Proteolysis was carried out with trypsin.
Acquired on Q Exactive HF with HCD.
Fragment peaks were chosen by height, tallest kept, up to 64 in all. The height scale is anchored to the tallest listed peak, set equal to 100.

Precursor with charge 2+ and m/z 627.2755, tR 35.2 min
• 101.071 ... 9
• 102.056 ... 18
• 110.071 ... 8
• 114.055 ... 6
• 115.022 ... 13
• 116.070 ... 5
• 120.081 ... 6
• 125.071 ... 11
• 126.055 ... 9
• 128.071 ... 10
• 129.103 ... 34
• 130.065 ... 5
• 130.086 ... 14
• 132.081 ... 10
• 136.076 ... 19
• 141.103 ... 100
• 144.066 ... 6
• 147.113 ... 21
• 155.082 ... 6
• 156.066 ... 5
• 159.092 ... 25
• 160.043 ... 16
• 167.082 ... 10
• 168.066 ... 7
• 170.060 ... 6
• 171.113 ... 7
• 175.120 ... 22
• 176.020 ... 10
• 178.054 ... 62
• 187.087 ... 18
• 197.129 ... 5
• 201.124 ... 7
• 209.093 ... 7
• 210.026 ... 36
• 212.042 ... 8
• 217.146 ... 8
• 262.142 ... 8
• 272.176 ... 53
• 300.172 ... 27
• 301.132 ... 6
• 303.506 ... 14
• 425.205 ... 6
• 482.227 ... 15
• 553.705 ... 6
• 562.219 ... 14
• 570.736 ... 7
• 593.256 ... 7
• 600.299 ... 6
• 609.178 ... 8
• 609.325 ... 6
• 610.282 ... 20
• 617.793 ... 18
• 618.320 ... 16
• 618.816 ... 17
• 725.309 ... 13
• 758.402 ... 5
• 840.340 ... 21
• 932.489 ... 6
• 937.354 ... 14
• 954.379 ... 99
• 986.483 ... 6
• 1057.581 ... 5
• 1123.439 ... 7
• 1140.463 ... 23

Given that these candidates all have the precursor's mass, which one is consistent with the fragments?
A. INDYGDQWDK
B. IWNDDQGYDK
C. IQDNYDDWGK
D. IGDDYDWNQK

B. The number of matched b and y ions is 4 for A, 11 for B, 3 for C and 4 for D.

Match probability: 0.99
Peak assignments: 954.379 y8+ | 272.176 a2+ | 129.103 y1-H2O+ | 300.172 b2+ | 159.092 imm(W) | 1140.463 y9+ | 840.340 y7+ | 147.113 y1+ | 610.282 y5+ | 136.076 imm(Y) | 482.227 y4+ | 937.354 y8-NH3+ | 562.219 y9-NH3++ | 130.086 y1-NH3+ | 725.309 y6+ | 101.071 imm(Q) | 262.142 y2+ | 570.736 y9++ | 593.256 y5-NH3+ | 1123.439 y9-NH3+ | 301.132 internal WN | 425.205 y3+